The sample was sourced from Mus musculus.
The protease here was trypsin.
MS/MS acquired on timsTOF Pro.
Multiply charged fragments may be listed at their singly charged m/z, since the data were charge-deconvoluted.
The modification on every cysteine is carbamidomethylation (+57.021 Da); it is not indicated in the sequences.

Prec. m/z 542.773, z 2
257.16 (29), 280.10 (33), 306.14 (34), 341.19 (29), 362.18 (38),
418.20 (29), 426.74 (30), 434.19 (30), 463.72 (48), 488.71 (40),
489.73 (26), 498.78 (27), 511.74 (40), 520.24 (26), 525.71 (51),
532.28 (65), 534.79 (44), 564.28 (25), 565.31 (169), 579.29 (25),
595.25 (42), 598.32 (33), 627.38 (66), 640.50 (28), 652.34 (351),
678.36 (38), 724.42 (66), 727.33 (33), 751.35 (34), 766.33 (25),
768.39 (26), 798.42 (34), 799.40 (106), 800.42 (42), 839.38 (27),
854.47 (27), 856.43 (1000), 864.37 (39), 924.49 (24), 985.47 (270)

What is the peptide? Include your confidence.
- VEGFSGYAVR [99%]

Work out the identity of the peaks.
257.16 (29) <unassigned>, 280.10 (33) <unassigned>, 306.14 (34) <unassigned>, 341.19 (29) <unassigned>, 362.18 (38) <unassigned>,
418.20 (29) <unassigned>, 426.74 (30) <unassigned>, 434.19 (30) <unassigned>, 463.72 (48) <unassigned>, 488.71 (40) <unassigned>,
489.73 (26) <unassigned>, 498.78 (27) <unassigned>, 511.74 (40) <unassigned>, 520.24 (26) <b5+>, 525.71 (51) <unassigned>,
532.28 (65) <unassigned>, 534.79 (44) <unassigned>, 564.28 (25) <unassigned>, 565.31 (169) <y5+>, 579.29 (25) <unassigned>,
595.25 (42) <unassigned>, 598.32 (33) <unassigned>, 627.38 (66) <unassigned>, 640.50 (28) <unassigned>, 652.34 (351) <y6+>,
678.36 (38) <unassigned>, 724.42 (66) <unassigned>, 727.33 (33) <unassigned>, 751.35 (34) <unassigned>, 766.33 (25) <unassigned>,
768.39 (26) <unassigned>, 798.42 (34) <unassigned>, 799.40 (106) <y7+>, 800.42 (42) <unassigned>, 839.38 (27) <unassigned>,
854.47 (27) <unassigned>, 856.43 (1000) <y8+>, 864.37 (39) <unassigned>, 924.49 (24) <unassigned>, 985.47 (270) <y9+>

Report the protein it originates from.
Sperm microtubule inner protein 8 (Spmip8, Q6IMH0), residues 154 to 163.

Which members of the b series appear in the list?
b5.